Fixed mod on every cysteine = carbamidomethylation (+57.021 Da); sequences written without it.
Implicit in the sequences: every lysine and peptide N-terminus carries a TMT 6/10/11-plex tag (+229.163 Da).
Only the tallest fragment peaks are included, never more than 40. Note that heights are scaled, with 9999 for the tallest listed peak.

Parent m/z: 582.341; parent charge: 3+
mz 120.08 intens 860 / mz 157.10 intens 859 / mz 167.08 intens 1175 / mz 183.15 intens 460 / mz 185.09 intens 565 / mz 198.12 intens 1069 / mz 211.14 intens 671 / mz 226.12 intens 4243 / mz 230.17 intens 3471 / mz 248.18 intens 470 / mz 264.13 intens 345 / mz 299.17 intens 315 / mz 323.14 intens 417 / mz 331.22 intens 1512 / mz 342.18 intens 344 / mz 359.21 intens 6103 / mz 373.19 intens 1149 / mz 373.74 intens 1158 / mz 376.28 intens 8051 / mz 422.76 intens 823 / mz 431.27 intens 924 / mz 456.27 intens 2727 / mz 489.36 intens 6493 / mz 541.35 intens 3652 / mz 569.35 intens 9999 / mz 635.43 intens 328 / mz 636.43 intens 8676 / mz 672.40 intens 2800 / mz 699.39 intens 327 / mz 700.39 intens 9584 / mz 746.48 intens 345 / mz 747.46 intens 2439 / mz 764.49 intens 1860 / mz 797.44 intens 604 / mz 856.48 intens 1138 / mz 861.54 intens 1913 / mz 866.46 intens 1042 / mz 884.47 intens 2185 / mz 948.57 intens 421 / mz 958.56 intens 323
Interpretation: EPLMPSPQFIK (confident)
Modifications: only the fixed ones
Cleavages seen: 10 of 10
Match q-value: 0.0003
From protein: Mitochondrial import receptor subunit TOM70 (Tomm70, Q75Q39)
Location: 250-260
Taxon: Rattus norvegicus
Observed mass: 1744.001 Da
Fragment assignments:
569.35  b3
700.39  b4
636.43  y3
376.28  y1
489.36  y2
359.21  b1
226.12  internal-PQ
541.35  a3
230.17  whole tag
672.40  a4
456.27  b2
747.46  y4-NH3
884.47  b6
861.54  y5
764.49  y4
331.22  a1
167.08  internal-PS-H2O
373.19  internal-PQF
856.48  a6
198.12  internal-PQ-CO
866.46  b6-H2O
431.27  y5 2+
120.08  immonium F
157.10  internal-PS-CO
422.76  y5-NH3 2+
211.14  internal-PL
797.44  b5
185.09  internal-PS
183.15  internal-PL-CO
948.57  y6
746.48  y4-H2O
342.18  internal-PLM

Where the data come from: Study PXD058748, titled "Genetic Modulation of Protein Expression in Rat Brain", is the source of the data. Organism of origin: Rattus norvegicus. Experimental condition: material: whole brain. Proteins were digested with trypsin. Mass spectrometer: Orbitrap Fusion. Fragmentation method: HCD.